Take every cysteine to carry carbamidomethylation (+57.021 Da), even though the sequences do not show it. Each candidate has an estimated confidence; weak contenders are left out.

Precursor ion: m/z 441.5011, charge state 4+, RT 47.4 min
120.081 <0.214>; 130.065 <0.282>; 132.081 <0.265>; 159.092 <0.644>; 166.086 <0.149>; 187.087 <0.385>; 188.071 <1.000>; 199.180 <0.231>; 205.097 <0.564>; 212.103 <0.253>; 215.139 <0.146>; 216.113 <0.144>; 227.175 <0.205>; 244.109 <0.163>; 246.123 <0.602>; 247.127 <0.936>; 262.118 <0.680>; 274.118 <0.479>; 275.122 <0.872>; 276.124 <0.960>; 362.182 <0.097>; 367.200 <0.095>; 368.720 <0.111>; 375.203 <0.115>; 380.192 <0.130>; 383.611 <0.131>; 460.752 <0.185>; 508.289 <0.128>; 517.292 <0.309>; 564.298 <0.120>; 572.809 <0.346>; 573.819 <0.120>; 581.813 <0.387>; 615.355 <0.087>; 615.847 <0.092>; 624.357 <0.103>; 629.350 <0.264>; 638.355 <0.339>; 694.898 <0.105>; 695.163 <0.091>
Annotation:
205.097	y1
262.118	y2
375.203	y3
380.192	b3
508.289	b4
517.292	b9^2+
581.813	b10^2+
638.355	b11^2+
694.898	b12^2+
187.087	y1-H2O
244.109	y2-H2O
362.182	b3-H2O
572.809	b10-H2O^2+
629.350	b11-H2O^2+
215.139	a2
159.092	immonium W
Matches:
1. ELHKKVSPNELILGW | 99%
Mods: none
Elemental formula: C82H131N21O22
Precursor error: -1.4 ppm
Intensity explained: 38%
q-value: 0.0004
Organism: Homo sapiens
Observed mass: 1761.975 Da
Residues the ladder does not order: E1-H3, K5-N9

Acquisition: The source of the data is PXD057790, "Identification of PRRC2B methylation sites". The sample was prepared from Homo sapiens. Protein cleavage by chymotrypsin. Fragmentation was carried out by HCD, with Q Exactive as the instrument.